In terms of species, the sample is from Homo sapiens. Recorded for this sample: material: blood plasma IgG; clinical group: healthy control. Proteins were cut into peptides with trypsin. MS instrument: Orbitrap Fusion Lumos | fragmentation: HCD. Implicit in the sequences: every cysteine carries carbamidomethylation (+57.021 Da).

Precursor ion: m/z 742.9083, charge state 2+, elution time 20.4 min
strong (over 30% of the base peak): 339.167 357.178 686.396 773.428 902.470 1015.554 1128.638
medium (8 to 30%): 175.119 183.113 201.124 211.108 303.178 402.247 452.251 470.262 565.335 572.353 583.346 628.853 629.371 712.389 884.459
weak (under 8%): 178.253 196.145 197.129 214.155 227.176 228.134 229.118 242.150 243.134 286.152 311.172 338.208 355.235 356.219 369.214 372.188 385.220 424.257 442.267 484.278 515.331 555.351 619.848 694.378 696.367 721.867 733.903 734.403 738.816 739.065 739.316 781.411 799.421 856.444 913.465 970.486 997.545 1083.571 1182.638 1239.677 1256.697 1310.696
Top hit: unassigned
Observed mass: 1483.802 Da